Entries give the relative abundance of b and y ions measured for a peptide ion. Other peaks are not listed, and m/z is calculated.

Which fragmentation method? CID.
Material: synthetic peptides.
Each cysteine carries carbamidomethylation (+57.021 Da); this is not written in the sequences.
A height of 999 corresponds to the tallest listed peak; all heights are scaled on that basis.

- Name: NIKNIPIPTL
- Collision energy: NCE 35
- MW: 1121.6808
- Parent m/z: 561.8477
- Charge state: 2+
"ProductMz","abundance","assignment"
"228.134","21","b2"
"233.150","21","y2"
"330.202","610","y3"
"356.229","21","b3"
"445.777","21","b8^2"
"496.300","410","b9^2"
"504.826","63","y9^2"
"540.339","337","y5"
"583.356","158","b5"
"767.466","11","y7"
"793.493","999","b7"
"895.561","116","y8"
"991.594","21","b9"
END

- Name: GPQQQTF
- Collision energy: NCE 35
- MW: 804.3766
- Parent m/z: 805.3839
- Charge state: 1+
"ProductMz","abundance","assignment"
"283.140","120","b3"
"395.193","30","y3"
"411.199","490","b4"
"523.251","170","y4"
"539.257","919","b5"
"640.305","999","b6"
"651.310","60","y5"
"748.362","40","y6"
END

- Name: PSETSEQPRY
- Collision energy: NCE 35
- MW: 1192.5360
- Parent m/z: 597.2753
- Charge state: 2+
"ProductMz","abundance","assignment"
"185.092","70","b2"
"314.135","150","b3"
"338.182","30","y2"
"415.182","170","b4"
"435.235","999","y3"
"440.712","20","y7^2"
"502.214","60","b5"
"506.738","260","b9^2"
"548.749","20","y9^2"
"563.294","509","y4"
"631.257","130","b6"
"692.336","350","y5"
"759.316","320","b7"
"779.368","619","y6"
"856.368","20","b8"
"880.416","699","y7"
"1009.458","539","y8"
"1096.491","400","y9"
END

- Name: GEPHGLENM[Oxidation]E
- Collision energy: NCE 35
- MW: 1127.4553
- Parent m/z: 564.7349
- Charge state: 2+
"ProductMz","abundance","assignment"
"187.071","60","b2"
"295.096","150","y2"
"296.148","20","b6^2"
"409.139","270","y3"
"417.691","30","b8^2"
"421.183","100","b4"
"423.177","20","y7^2"
"471.703","999","y8^2"
"478.204","20","b5"
"491.208","699","b9^2"
"536.224","60","y9^2"
"538.181","180","y4"
"591.289","240","b6"
"708.287","120","y6"
"720.331","320","b7"
"834.374","210","b8"
"845.346","10","y7"
"942.399","260","y8"
"981.409","110","b9"
END

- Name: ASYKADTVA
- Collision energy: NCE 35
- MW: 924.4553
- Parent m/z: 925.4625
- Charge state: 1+
"ProductMz","abundance","assignment"
"450.235","30","b4"
"521.272","60","b5"
"604.330","40","y6"
"636.299","170","b6"
"737.346","160","b7"
"767.393","40","y7"
"836.415","999","b8"
"854.425","40","y8"
END

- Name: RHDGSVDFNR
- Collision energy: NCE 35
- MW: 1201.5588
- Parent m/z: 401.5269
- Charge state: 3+
"ProductMz","abundance","assignment"
"145.085","10","y2^2"
"147.587","30","b2^2"
"175.119","50","y1"
"205.101","90","b3^2"
"218.619","40","y3^2"
"233.611","120","b4^2"
"276.132","90","y4^2"
"277.128","210","b5^2"
"289.162","130","y2"
"294.167","120","b2"
"325.666","120","y5^2"
"326.662","210","b6^2"
"369.182","40","y6^2"
"384.175","719","b7^2"
"409.194","40","b3"
"436.230","380","y3"
"455.207","10","y8^2"
"457.709","40","b8^2"
"466.216","170","b4"
"514.731","20","b9^2"
"523.736","40","y9^2"
"551.257","999","y4"
"553.248","430","b5"
"650.326","100","y5"
"652.316","70","b6"
"737.358","30","y6"
"767.343","20","b7"
"794.379","20","y7"
END

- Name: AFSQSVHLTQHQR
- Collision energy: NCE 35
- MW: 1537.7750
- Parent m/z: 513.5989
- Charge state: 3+
"ProductMz","abundance","assignment"
"219.113","50","b2"
"391.717","10","y6^2"
"440.236","10","y3"
"460.246","30","y7^2"
"553.297","90","y9^2"
"568.295","10","y4"
"617.326","100","y10^2"
"618.810","10","b11^2"
"660.842","999","y11^2"
"669.343","20","y5"
"734.376","40","y12^2"
END

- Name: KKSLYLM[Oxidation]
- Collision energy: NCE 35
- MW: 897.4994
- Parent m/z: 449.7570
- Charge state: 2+
"ProductMz","abundance","assignment"
"166.053","719","y1"
"257.197","130","b2"
"279.137","589","y2"
"344.229","170","b3"
"367.234","130","b6^2"
"385.709","80","y6^2"
"457.313","100","b4"
"555.285","80","y4"
"620.377","390","b5"
"642.317","150","y5"
"733.461","999","b6"
"770.412","290","y6"
END